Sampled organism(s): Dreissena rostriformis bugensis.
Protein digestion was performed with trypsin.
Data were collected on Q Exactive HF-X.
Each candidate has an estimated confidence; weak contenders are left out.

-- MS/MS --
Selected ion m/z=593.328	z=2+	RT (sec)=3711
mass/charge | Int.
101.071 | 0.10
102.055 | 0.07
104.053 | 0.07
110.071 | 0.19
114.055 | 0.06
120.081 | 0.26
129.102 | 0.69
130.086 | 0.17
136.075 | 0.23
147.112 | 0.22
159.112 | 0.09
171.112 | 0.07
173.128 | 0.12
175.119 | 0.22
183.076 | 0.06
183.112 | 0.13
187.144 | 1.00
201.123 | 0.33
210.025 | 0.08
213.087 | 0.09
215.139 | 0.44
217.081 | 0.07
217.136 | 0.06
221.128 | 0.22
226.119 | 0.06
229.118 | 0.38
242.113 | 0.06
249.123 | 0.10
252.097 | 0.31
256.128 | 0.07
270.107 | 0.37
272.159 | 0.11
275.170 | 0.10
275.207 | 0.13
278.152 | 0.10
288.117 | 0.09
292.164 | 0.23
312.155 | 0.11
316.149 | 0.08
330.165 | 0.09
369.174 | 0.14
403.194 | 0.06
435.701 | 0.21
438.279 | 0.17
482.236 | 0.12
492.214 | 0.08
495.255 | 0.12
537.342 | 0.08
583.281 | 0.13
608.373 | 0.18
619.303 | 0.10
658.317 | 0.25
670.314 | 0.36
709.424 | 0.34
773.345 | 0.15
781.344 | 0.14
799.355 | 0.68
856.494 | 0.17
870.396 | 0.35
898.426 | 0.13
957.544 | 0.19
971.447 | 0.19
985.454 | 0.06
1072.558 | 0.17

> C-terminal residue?
Lysine, i.e. K.

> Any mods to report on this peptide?
None.

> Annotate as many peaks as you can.
147.112 (y1 +K), 275.207 (y2 +K), 438.279 (y3 +Y), 537.342 (y4 +V), 608.373 (y5 +A), 709.424 (y6 +T), 856.494 (y7 +F), 957.544 (y8 +T), 1072.558 (y9 +D), 229.118 (b2 +LD), 330.165 (b3 +T), 129.102 (y1-H2O), 130.086 (y1-NH3), 312.155 (b3-H2O), 201.123 (a2), 272.159 (internal TAV), 120.081 (immonium F), 136.075 (immonium Y)

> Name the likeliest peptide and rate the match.
LDTFTAVYKK, 0.99